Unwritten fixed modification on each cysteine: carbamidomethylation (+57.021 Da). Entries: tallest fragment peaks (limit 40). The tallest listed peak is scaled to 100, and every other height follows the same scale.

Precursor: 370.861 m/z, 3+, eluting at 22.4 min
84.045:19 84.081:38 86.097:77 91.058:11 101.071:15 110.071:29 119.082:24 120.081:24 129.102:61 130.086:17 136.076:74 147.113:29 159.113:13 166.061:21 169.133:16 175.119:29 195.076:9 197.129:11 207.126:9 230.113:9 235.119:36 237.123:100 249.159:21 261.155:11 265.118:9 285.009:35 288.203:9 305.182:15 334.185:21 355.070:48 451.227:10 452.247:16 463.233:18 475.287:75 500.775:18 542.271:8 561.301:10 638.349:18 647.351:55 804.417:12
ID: TQPHPVFER
Posterior probability: 90%
Molecular formula: C50H75N15O14
Calculated monoisotopic mass: 1109.5618 Da
Explained intensity: 18%
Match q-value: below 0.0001
Residues whose order the peaks leave open: T1-Q2, P3-H4, P5-V6, F7-E8
Marked peaks:
m/z 84.045: imm E-H2O
m/z 101.071: imm Q
m/z 110.071: imm H
m/z 120.081: imm F
m/z 175.119: y_1
m/z 230.113: b_2
m/z 451.227: y_3
m/z 647.351: y_5

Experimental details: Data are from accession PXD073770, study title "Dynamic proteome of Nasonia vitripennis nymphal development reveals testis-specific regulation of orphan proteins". The sample analysed here came from Nasonia vitripennis. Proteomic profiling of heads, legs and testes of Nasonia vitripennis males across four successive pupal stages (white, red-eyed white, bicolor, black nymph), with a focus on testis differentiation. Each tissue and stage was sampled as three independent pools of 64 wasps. Proteins were proteolysed with trypsin. Acquired on Q Exactive HF.